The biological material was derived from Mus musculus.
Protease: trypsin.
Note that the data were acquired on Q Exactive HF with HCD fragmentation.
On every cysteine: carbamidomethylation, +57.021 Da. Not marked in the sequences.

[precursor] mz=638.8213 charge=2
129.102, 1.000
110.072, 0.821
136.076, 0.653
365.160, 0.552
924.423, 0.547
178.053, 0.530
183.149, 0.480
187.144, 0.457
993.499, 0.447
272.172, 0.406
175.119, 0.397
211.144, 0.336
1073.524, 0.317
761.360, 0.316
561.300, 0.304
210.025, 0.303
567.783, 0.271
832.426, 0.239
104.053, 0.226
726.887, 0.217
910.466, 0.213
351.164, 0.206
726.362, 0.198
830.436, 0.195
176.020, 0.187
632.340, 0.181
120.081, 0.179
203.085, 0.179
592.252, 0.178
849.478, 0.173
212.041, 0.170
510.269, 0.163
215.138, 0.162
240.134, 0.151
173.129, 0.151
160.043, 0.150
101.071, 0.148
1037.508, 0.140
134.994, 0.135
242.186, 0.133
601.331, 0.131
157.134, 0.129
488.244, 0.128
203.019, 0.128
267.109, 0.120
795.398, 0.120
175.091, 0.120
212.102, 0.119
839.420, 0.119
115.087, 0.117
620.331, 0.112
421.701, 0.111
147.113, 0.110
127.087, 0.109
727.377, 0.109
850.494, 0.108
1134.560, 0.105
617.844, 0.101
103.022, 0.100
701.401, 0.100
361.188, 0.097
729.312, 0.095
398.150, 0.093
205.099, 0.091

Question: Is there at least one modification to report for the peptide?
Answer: Nope.

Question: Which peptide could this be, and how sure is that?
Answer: AAPLYCLSEPR - confident, 99%

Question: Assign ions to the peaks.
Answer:
- 115.087: a2
- 136.076: Imm-Y
- 175.119: y1
- 240.134: b3
- 272.172: y2
- 488.244: y4
- 567.783: y9 2+
- 601.331: y5
- 761.360: y6
- 924.423: y7
- 1037.508: y8
- 1134.560: y9